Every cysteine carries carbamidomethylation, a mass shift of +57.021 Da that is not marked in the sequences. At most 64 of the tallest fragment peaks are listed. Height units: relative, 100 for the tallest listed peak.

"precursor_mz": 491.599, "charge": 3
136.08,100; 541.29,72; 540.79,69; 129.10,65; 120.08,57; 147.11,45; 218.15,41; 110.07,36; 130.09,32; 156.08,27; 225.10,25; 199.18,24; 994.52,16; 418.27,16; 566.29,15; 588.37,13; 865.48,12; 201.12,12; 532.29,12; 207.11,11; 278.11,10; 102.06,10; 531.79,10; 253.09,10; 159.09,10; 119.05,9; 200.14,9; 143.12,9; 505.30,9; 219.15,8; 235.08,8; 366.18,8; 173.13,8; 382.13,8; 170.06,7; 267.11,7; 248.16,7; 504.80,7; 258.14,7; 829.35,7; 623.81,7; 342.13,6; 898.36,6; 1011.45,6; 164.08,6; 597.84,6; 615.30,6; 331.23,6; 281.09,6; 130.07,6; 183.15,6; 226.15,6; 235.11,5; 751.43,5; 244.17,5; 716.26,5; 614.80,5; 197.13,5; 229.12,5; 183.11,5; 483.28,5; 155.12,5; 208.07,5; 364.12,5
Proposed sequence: ILN[Deamidated]HENYGLSIAK, probability 0.95
Calculated mass: 1471.7671 Da
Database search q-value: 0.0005
Source protein: Dimethylaniline monooxygenase [N-oxide-forming] 4 (Fmo4, Q8VHG0)
Position in protein: 262-274
Taxon: Mus musculus
Fragment ions:
136.08	immonium Y
129.10	y1-H2O
147.11	y1
218.15	y2
110.07	immonium H
130.09	y1-NH3
199.18	a2
994.52	y9
418.27	y4
566.29	y10^2
588.37	y6
865.48	y8
201.12	y2-NH3
102.06	immonium E
200.14	y2-H2O
366.18	internal-LN[Deamidated]H
382.13	internal-N[Deamidated]HE
258.14	internal-GLS
623.81	y11^2
615.30	y11-H2O^2 isotope
331.23	y3
751.43	y7
614.80	y11-H2O^2
364.12	internal-N[Deamidated]HE-H2O

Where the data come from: The sample analysed here came from Mus musculus. Sample conditions: fraction: SAX fraction pH 3. Enzyme used for proteolysis: trypsin. Precursor fragmentation: HCD.